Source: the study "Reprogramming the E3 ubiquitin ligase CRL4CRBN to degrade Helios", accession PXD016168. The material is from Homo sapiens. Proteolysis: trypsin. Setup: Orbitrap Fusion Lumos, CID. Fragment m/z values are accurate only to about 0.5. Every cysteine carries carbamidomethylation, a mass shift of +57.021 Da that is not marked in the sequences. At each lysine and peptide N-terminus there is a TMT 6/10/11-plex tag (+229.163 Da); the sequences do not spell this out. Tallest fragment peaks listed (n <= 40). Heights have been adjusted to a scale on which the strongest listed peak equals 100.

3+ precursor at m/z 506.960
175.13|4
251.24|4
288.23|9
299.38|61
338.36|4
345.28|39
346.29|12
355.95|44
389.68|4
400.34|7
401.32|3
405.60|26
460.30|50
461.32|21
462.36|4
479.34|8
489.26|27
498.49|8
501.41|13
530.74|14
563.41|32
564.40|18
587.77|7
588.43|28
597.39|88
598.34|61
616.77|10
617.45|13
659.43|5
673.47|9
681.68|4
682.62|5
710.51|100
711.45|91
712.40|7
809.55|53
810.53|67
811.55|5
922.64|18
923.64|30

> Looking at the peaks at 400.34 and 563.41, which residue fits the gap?
The gap equals 163.07 and corresponds to tyrosine (Y), which has a residue mass of 163.06.

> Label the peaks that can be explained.
175.13	y1
288.23	y2
345.28	y3
460.30	y4
597.39	y5
299.38	y5(2+)
355.95	y6(2+)
400.34	b2
563.41	b3
922.64	b6
530.74	b7(2+)
587.77	b8(2+)
616.77	b9(2+)
405.60	y7(2+) or b5(2+)
710.51	y6 or b4
809.55	y7 or b5
501.41	precursor-H2O(3+)
461.32	y4 isotope

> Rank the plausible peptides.
AVYFVLHDGLR [high, 99%]